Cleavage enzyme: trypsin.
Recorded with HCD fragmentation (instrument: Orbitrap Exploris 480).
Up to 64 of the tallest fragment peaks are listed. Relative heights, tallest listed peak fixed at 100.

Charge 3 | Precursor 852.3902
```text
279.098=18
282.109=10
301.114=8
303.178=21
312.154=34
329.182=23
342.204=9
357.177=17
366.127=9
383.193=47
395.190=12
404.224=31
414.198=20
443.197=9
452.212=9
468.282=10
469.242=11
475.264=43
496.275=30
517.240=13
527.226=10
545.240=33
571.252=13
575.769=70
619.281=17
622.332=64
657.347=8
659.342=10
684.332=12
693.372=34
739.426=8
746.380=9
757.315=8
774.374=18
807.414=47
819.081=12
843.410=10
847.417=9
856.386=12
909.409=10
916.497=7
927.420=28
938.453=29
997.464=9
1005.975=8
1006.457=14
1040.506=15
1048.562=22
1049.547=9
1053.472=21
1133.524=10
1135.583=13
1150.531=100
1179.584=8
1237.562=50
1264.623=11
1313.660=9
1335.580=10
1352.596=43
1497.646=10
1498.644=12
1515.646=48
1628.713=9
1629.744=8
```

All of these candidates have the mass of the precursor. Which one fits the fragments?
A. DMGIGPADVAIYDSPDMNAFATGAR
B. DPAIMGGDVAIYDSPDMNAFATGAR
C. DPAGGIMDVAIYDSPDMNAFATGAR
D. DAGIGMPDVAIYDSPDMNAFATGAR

Select D (DAGIGMPDVAIYDSPDMNAFATGAR). Counting the matched b and y ions gives 20 for A, 19 for B, 19 for C and 23 for D.

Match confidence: confident
Peak annotations: 303.18 y3, 404.22 y4, 475.26 y5, 622.33 y6, 693.37 y7, 807.41 y8, 938.45 y9, 1053.47 y10, 1150.53 y11, 575.77 y11++, 1237.56 y12, 619.28 y12++, 1352.60 y13, 1515.65 y14, 1628.71 y15, 1005.98 y19++, 357.18 b4, 414.20 b5, 545.24 b6, 757.32 b8, 856.39 b9, 927.42 b10, 1040.51 b11, 1335.58 y13-NH3, 1497.65 y14-H2O, 1498.64 y14-NH3, 997.46 y19-NH3++, 527.23 b6-H2O, 909.41 b10-H2O, 329.18 a4, 517.24 a6, 279.10 internal YD, 312.15 internal PDV, 366.13 internal YDS, 383.19 internal PDVA, 443.20 internal MPDV, 496.28 internal PDVAI, 659.34 internal PDVAIY